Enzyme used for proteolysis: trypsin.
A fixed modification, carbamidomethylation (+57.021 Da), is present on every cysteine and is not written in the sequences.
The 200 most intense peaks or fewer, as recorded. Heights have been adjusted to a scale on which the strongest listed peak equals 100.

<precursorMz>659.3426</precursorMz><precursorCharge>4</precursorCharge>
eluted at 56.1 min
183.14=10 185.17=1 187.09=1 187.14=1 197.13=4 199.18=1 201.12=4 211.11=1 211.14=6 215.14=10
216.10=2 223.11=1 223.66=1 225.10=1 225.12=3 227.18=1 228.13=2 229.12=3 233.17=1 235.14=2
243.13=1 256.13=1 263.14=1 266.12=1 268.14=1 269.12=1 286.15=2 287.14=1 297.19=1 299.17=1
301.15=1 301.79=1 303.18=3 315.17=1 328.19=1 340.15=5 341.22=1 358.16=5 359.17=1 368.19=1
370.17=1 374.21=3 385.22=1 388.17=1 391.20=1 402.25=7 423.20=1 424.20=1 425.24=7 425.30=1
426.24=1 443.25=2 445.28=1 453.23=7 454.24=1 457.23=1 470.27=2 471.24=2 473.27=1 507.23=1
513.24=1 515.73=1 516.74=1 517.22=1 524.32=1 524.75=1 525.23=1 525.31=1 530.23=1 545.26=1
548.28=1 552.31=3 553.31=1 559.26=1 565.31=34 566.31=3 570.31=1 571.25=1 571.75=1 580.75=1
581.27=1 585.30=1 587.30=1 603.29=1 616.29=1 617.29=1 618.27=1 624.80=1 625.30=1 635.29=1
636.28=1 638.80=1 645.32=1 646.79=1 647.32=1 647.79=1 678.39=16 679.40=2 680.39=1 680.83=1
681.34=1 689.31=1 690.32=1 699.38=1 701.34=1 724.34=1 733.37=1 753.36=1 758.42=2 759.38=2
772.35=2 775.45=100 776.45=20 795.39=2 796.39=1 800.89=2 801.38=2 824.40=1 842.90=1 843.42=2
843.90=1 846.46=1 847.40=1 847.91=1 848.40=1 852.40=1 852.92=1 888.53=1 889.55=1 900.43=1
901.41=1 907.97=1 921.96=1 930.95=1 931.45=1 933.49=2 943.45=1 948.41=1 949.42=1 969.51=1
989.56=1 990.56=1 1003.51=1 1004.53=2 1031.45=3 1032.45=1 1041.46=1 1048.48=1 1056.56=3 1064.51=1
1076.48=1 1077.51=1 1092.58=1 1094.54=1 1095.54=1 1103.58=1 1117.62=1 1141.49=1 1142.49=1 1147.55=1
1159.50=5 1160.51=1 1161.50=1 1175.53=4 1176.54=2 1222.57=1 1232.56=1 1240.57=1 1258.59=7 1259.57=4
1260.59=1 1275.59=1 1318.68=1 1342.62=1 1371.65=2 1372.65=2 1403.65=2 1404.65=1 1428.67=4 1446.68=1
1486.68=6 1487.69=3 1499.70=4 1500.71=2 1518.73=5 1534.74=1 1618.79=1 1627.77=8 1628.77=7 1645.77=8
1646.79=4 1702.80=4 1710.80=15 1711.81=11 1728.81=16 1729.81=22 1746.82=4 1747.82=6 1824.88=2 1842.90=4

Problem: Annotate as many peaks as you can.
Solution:
mz,ion
303.18,y2 +QR
402.25,y3 +V
565.31,y4 +Y
678.39,y5 +L
775.45,y6 +P
888.53,y7 +L
243.13,b2 +EL
358.16,b3 +D
471.24,b4 +I
570.31,b5 +V
1094.54,b9
1446.68,b12 +QHS
1645.77,b14 +AQ
1746.82,b15 +T
286.15,y2-NH3
385.22,y3-NH3
548.28,y4-NH3
758.42,y6-NH3
225.12,b2-H2O
340.15,b3-H2O
453.23,b4-H2O
552.31,b5-H2O
681.34,b6-NH3
1077.51,b9-NH3
603.29,b10-NH3^2
1342.62,b11-NH3
1428.67,b12-H2O
1499.70,b13-H2O
1627.77,b14-H2O
1728.81,b15-H2O
1729.81,b15-NH3
215.14,a2
443.25,a4
201.12,int(LD-CO)
211.14,int(LP)
225.10,int(HS)
228.13,int(VQ)
229.12,int(LD)
235.14,int(YV-CO)
263.14,int(YV)
266.12,int(QH)
269.12,int(SAQ-H2O)
287.14,int(SAQ)
301.15,int(AQT)
328.19,int(DIV)
341.22,int(IVQ)
374.21,int(PLY)
391.20,int(YVQ)
424.20,int(QHSA)
473.27,int(PLYV)
359.17,b3 iso1
454.24,b4-H2O iso1
553.31,b5-H2O iso1
566.31,y4 iso1
679.40,y5 iso1
776.45,y6 iso1
1095.54,b9 iso1
1500.71,b13-H2O iso1
1628.77,b14-H2O iso1
1646.79,b14 iso1
1747.82,b15 iso1

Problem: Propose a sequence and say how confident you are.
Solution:
1) ELDIVQMQHQHSAQTLPLYVQR | 0.99

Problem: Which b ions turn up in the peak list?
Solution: b2, b3, b4, b5, b9, b12, b14 and b15.

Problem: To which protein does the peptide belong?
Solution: WW domain-containing protein (SMACR_12886, A0A8S8ZYV8), residues 1863 to 1884.